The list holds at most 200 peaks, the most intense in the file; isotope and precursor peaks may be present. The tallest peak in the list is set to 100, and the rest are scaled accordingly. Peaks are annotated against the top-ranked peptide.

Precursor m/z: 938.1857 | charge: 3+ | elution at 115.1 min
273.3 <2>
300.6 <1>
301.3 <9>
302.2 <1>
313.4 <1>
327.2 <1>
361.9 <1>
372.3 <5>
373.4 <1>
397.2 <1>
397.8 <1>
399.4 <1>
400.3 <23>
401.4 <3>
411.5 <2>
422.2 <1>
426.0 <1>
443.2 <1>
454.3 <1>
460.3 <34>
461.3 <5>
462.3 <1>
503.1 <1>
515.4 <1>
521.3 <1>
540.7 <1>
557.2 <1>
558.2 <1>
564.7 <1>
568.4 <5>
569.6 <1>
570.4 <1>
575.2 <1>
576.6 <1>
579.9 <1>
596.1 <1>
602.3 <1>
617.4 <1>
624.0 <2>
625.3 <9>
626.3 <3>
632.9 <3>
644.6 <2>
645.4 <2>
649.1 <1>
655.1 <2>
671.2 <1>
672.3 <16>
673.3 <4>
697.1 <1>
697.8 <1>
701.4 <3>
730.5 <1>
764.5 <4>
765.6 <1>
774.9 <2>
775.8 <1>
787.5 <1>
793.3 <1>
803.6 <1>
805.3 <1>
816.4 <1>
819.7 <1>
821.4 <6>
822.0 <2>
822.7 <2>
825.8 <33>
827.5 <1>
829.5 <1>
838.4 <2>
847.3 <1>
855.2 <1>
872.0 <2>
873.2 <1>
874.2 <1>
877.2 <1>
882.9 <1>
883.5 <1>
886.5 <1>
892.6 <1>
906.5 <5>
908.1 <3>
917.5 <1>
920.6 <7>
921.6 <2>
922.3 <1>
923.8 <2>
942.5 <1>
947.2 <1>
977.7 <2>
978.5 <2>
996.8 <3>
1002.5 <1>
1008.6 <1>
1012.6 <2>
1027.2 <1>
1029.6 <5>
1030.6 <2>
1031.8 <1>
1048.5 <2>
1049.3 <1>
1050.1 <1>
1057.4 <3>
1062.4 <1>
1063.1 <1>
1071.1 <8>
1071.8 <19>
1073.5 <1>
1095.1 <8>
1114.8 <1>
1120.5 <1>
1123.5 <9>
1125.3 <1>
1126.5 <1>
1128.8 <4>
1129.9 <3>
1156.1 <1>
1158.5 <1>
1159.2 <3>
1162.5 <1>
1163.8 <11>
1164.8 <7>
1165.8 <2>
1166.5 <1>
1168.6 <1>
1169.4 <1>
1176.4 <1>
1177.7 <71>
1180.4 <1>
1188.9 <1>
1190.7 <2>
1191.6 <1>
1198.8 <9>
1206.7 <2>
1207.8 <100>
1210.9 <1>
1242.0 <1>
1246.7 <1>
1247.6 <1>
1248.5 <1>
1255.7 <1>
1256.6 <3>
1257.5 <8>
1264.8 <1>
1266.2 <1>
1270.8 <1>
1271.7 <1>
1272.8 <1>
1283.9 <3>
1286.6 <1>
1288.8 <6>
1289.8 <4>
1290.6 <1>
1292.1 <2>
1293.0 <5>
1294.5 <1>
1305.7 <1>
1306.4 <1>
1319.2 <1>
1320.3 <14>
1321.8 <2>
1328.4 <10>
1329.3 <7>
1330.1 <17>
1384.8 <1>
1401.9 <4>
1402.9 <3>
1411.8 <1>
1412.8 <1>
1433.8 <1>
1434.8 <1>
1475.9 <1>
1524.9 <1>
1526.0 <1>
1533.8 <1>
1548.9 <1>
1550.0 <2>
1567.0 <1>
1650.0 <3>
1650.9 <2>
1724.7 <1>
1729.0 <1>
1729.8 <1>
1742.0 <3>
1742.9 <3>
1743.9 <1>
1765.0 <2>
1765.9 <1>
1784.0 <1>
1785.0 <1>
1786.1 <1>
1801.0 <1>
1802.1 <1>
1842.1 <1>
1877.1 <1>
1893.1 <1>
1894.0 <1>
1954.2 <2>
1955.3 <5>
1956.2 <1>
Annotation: 460.3 is y4, 825.8 is y12^2, 400.3 is b2, 672.3 is y6, 1163.8 is b10, 301.3 is b1, 1123.5 is y18^2, 625.3 is b5, 1071.1 is b16^2, 920.6 is b8, 1164.8 is b10 M+1, 1288.8 is y9, 1029.6 is y7, 461.3 is y4 M+1, 372.3 is a2, 568.4 is b4, 673.3 is y6 M+1, 1128.8 is y8, 1289.8 is y9 M+1, 1401.9 is y10, 996.8 is y15^2, 401.4 is b2 M+1, 1402.9 is y10 M+1, 1256.6 is y21^2, 626.3 is b5 M+1, 701.4 is y10^2, 1650.0 is y12, 1129.9 is y8 M+1, 632.9 is b11^2, 624.0 is b11-H2O^2, 273.3 is a1, 1650.9 is y12 M+1, 921.6 is b8 M+1, 569.6 is b4 M+1
Peptide: [TMT6plex]-AVPAGPVVQDTFLC[Carbamidomethyl]VK[TMT6plex]PDGVER (confident)
PTMs: a TMT 6/10/11-plex tag on the N-terminus, carbamidomethylation on C14 and a TMT 6/10/11-plex tag on K16; Theoretical neutral mass: 2811.5359 Da; Intensity explained: 35%; Bond coverage: 14 of 21; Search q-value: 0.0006; Source protein: Nucleoside diphosphate kinase (PAPYR_7437, A0ABQ8UFF2); Residues the ladder does not order: P3-A4, P6-V7, Q9-D10, P17-D18, G19-R22

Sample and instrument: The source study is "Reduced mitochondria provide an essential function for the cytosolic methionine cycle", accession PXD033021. The sample material stems from Paratrimastix pyriformis. Sample conditions: material: cells; tmt channels: differential centrifugation subcellular fractions (LOPIT). enzyme=trypsin. Acquisition: CID on Orbitrap Fusion. Expect fragment mass errors of up to 0.5 m/z.